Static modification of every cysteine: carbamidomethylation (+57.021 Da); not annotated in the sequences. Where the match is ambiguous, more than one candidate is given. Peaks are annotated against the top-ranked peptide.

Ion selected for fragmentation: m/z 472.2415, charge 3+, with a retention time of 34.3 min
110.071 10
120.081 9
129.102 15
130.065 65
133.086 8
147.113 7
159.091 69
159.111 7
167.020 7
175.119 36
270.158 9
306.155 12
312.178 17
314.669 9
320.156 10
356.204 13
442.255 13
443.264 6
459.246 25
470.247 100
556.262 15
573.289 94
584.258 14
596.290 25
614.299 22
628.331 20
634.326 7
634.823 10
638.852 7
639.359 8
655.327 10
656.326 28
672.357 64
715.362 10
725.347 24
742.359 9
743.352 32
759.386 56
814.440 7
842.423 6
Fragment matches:
y1 +R 175.119
y2 +H 312.178
y3 +F 459.246
y4 +N 573.289
y5 +V 672.357
y6 +S 759.386
b4 356.204
b5 +N 470.247
b6 +W 656.326
b7 +S 743.352
b8 +V 842.423
y4-NH3 556.262
y5-NH3 655.327
y6-NH3 742.359
b6-NH3++ 320.156
b7-H2O 725.347
a5 442.255
a6 628.331
a7 715.362
imm(H) 110.071
imm(F) 120.081
imm(W) 159.091
Assignment: RAGANWSVNFHR - 0.99
Monoisotopic mass: 1413.7014 Da; Error: +0.9 ppm; Explained intensity: 73%; Source protein: Fizzy-related protein homolog (FZR1, Q9UM11); Precursor neutral mass: 1413.703 Da; Residues the ladder does not order: R1-A4

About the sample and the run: In terms of species, the sample is from Homo sapiens. Fragmentation | HCD.